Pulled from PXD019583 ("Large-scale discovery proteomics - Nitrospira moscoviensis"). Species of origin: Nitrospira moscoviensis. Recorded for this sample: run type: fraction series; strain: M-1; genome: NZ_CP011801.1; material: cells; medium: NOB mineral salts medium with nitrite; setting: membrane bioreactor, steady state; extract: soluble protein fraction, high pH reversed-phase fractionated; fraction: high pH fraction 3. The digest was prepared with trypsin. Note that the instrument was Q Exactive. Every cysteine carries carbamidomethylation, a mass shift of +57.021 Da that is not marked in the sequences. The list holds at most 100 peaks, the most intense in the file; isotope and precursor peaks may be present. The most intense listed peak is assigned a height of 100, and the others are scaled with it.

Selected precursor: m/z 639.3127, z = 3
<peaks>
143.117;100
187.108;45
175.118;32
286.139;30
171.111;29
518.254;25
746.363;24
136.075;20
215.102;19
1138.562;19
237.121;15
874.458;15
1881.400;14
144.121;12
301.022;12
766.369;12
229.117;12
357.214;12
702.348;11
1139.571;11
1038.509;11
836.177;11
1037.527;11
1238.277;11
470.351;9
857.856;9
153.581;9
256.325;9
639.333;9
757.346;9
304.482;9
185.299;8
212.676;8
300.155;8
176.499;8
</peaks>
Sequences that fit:
* GLDVETYTYKLDEVDR (confidence 0.99)
Elemental formula: C84H130N20O31
Calculated monoisotopic mass: 1914.9211 Da
Bond coverage: 9 of 15
Organism: Nitrospira moscoviensis
Observed mass: 1914.916 Da
Order not fixed by the main ion series: G1-L2, E5-Y7, L11-D12, E13-D15
Marked peaks: 175.118 y1; 518.254 y4; 746.363 y6; 874.458 y7; 1037.527 y8; 1138.562 y9; 766.369 y12^2+; 171.111 b2; 286.139 b3; 757.346 y12-18^2+; 143.117 a2; 187.108 internal-DV-28; 215.102 internal-DV; 229.117 internal-LD; 357.214 internal-KLD; 136.075 immonium Y; 144.121 a2 13C; 1139.571 y9 13C